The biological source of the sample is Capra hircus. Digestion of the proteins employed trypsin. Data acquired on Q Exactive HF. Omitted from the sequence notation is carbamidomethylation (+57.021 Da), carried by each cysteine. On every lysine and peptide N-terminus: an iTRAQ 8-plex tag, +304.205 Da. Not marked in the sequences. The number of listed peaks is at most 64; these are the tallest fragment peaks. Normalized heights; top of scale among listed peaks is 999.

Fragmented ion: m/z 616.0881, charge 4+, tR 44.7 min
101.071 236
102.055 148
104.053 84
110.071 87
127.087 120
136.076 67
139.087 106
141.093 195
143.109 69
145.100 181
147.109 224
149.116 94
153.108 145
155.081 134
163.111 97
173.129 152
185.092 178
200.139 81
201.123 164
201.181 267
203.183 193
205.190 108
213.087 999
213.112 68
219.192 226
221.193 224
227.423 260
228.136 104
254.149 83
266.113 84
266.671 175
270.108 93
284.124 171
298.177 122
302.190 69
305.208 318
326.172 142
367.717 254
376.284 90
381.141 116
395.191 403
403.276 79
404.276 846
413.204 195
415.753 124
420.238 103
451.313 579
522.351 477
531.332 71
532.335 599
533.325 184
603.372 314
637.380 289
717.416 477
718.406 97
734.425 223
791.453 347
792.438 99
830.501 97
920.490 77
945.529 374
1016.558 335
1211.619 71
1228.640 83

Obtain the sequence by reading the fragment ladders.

The precursor ion at m/z 616.0881 carries charge 4+, so its neutral mass is 2460.323 Da.

y series read C-terminus first; origin at water plus a proton (19.018):
y1 451.313: +432.295 = K(+304.21)
y2 522.351: +71.038 = A
y3 637.380: +115.029 = D
y4 734.425: +97.045 = P
y5 791.453: +57.028 = G
y6 920.490: +129.037 = E
Delta (MH+ - last y): 1540.84 = a gap that this step does not resolve

b series read N-terminus first; origin at a proton (1.007):
b1 404.276: +403.269 = V with the terminal +304.21
b2 532.335: +128.059 = Q
b3 603.372: +71.037 = A
b4 717.416: +114.044 = N
b5 830.501: +113.085 = L/I
b6 945.529: +115.028 = D
b7 1016.558: +71.029 = A
b9 1228.640: +212.082 = a gap, perhaps D + P

From b 1228.640, y 920.490 and the neutral mass: 313.21 = a gap that this step does not resolve

From these steps alone: VQANLDA[212.082 Da][313.21 Da]EGPDAK. Any L could be I.

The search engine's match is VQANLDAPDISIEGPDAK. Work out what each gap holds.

PD weighs 212.080, for the gap of 212.082.
ISI weighs 313.200, for the gap of 313.21.
Calculated mass 2460.332 Da; observed 2460.323 Da.

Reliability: 99%
Marked peaks: 101.07 (immonium Q); 102.06 (immonium E); 127.09 (int. GP-CO); 155.08 (int. GP); 173.13 (int. IS-CO); 185.09 (int. PD-CO); 201.12 (int. IS); 213.09 (int. PD); 270.11 (int. GPD); 305.21 (whole tag); 367.72 (y4^2+); 376.28 (a1); 404.28 (b1); 451.31 (y1); 522.35 (y2); 532.34 (b2); 603.37 (b3); 637.38 (y3); 717.42 (b4); 734.43 (y4); 791.45 (y5); 830.50 (b5); 920.49 (y6); 945.53 (b6); 1016.56 (b7); 1211.62 (b9-NH3); 1228.64 (b9)